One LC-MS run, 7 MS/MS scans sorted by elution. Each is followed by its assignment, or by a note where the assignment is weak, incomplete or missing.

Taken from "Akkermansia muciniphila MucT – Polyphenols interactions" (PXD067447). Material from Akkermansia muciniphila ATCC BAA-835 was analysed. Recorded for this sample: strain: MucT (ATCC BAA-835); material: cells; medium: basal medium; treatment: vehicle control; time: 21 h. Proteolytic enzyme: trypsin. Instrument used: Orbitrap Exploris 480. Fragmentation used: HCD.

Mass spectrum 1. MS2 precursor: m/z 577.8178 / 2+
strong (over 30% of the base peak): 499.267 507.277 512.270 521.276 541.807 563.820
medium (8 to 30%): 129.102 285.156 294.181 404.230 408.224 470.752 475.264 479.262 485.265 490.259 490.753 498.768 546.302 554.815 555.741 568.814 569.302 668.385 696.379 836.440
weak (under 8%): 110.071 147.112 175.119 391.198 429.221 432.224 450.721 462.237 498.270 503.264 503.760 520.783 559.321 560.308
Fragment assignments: 147.112: y1 | 294.181: y2 | 408.224: y3 | 391.198: b3 | 129.102: y1-H2O | 568.814: parent-H2O^2+ | 569.302: parent-NH3^2+
Possible identities:
1. FKDIDKNFK | 40%
2. other | 60%

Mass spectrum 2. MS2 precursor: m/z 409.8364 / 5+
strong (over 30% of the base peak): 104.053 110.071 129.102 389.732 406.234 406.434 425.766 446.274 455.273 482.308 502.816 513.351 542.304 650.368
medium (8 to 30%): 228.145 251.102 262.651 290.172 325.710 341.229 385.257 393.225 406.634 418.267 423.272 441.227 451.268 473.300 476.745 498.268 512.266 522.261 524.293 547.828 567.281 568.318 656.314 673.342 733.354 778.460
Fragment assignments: nothing assigned
Possible identities: none found
Some peaks fit a peptide that may have been co-isolated: RALNSMLSLHPLRK/4 at m/z 409.74, with 228.145: b2 | 341.229: b3 | 455.273: b4 | 513.351: y4 | 542.304: b5 | 673.342: b6

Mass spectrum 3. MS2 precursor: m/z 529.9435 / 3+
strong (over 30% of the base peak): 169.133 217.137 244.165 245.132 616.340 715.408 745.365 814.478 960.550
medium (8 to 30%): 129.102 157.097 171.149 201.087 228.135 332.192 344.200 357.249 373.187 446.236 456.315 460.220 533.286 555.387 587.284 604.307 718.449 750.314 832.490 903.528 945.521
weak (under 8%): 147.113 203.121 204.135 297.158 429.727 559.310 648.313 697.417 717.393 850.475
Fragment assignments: 750.314: y6
Possible identities:
1. IIRENVLDMEEAR | 55%
2. FIDFLKEHGQEPK | 10%
3. other | 35%
The evidence is split between these peptides.
Probable second peptide in the scan: VGANYVVLPK/2 at m/z 530.31, with 147.113: y1 | 157.097: b2 | 228.135: b3 | 244.165: y2 | 357.249: y3 | 456.315: y4 | 555.387: y5 | 604.307: b6 | 718.449: y6 | 832.490: y7 | 903.528: y8 | 960.550: y9

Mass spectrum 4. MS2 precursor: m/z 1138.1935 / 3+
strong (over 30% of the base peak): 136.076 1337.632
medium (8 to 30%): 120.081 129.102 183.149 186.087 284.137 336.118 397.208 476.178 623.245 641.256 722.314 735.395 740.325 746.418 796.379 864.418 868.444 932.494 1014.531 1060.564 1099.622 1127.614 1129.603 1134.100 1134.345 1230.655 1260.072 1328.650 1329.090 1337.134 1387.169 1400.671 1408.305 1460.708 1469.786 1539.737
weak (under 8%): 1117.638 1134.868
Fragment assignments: nothing assigned
Possible identities: unknown

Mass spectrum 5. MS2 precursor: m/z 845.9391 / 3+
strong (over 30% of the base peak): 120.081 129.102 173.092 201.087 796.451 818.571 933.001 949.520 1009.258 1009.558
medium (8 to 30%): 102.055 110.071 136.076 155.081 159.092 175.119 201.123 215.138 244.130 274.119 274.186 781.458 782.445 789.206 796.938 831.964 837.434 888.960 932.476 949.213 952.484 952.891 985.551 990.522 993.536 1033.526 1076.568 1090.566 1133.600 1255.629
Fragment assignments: nothing assigned
Possible identities: unidentified

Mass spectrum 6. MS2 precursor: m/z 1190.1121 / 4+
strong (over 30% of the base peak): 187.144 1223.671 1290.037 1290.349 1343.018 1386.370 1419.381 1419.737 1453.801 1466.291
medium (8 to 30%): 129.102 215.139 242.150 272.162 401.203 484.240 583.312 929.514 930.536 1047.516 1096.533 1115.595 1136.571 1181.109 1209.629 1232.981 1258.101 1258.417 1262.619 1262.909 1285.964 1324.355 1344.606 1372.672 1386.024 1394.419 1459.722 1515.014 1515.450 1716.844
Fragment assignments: nothing assigned
Possible identities: unassigned

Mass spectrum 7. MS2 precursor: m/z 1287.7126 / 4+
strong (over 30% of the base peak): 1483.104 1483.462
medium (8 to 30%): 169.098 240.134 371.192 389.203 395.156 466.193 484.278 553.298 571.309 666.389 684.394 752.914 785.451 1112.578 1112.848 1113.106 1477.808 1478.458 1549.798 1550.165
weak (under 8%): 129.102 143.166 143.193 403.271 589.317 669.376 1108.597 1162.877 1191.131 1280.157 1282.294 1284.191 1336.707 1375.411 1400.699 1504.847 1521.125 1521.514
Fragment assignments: nothing assigned
Possible identities: no confident match